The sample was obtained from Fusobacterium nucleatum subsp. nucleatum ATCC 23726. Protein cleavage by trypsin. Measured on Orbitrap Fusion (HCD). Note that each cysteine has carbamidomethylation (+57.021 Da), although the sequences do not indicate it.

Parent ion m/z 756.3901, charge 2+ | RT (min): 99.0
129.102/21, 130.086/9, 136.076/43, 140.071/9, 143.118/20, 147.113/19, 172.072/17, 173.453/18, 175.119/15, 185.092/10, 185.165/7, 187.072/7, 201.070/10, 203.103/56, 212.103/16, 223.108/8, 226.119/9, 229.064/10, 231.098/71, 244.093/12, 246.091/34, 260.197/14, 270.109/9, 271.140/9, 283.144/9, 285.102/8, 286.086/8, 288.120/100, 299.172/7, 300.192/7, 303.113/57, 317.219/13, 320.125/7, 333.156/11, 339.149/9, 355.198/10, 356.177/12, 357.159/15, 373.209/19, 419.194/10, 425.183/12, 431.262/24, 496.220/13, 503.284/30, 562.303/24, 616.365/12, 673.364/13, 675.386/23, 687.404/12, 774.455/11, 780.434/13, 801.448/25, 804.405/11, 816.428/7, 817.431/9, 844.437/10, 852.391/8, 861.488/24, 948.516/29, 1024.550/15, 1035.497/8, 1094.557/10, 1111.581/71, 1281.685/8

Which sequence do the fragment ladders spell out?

The precursor m/z of 756.3901 at charge 2+ translates to a neutral mass of 1510.766 Da.

Start at 19.018 (water plus a proton) and follow the y series from the C-terminus:
y1 147.113: +128.095 = K
y2 260.197: +113.084 = L/I
y4 503.284: +243.087 = a mass that would fit D + Q, or E + N, or G + W
y5 616.365: +113.081 = L/I
y6 687.404: +71.039 = A
y7 801.448: +114.044 = N
y8 948.516: +147.068 = F
y9 1111.581: +163.065 = Y
y11 1281.685: +170.104 = a mass that would fit A + V, or G + L/I
From the last y ion up to MH+: 230.09 = a mass that would fit E + T

Reading the b ions from the N-terminus, with a proton (1.007) as the start:
b2 231.098: +230.091 = a mass that would fit E + T, or M + V
b3 288.120: +57.022 = G

Across the two ladders, b 288.120 to the complement of y 1111.581: 113.08 = L/I

Sequence with mass gaps: <230.091>GLYFNAL<243.087>LK. Read L as L or I.

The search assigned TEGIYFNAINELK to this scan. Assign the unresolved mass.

TE weighs 230.090, for the gap of 230.091.
NE weighs 243.086, for the gap of 243.087.
Whole peptide: calculated 1510.767 Da, measured 1510.766.

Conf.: 99%
Identified fragments:
y1+ 147.113
y2+ 260.197
y4+ 503.284
y5+ 616.365
y6+ 687.404
y7+ 801.448
y8+ 948.516
y9+ 1111.581
y11+ 1281.685
b2+ 231.098
b3+ 288.120
y1-H2O+ 129.102
y1-NH3+ 130.086
y9-NH3+ 1094.557
b3-H2O+ 270.109
a2+ 203.103
internal EG 187.072
internal NE 244.093
internal NAI 299.172
internal FNA 333.156
internal YFN 425.183
internal YFNA 496.220
imm. Y 136.076
Another precursor seems to contribute: MNGVSYSVLMNGLK/2 at m/z 756.88, with b2+ 246.091, b3+ 303.113, y3+ 317.219, y4+ 431.262, y5+ 562.303, y6+ 675.386, y7+ 774.455, y8+ 861.488, y9+ 1024.550